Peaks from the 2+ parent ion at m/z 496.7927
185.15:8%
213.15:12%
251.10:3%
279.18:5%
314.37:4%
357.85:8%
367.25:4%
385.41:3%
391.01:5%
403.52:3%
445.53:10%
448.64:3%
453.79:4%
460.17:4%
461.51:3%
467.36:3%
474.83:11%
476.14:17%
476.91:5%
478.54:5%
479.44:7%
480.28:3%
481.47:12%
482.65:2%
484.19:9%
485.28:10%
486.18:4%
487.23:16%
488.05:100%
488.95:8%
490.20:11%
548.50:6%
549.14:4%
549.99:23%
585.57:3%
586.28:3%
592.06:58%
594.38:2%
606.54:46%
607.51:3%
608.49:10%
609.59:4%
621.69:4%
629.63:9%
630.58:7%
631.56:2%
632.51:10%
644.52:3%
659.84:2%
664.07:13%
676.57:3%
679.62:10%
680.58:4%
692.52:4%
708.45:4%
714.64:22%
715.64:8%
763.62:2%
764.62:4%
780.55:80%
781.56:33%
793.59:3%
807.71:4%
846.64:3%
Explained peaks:
445.53	y4
608.49	y5
679.62	y6
780.55	y7
213.15	b2
314.37	b3
385.41	b4
548.50	b5
846.64	b8
763.62	y7-NH3
185.15	a2
488.05	parent-H2O++
609.59	y5 iso1
680.58	y6 iso1
781.56	y7 iso1
Possible peptides: {"LVTAYGQLK": 0.98}
Precursor error: +0.6 ppm
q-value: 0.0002
Measured neutral mass: 991.571 Da

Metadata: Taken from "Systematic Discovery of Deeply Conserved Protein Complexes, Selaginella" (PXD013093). Sampled organism(s): Selaginella moellendorffii. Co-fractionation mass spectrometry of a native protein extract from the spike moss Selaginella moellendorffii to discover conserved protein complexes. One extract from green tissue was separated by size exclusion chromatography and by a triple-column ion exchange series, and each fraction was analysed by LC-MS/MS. Sample details: run type: fraction series; material: green tissue; extract: native protein extract, size exclusion chromatography; fraction: SEC fraction 23. Protease for the digest: trypsin. The spectra were recorded on Orbitrap Fusion Lumos. Fragment m/z values are accurate only to about 0.5.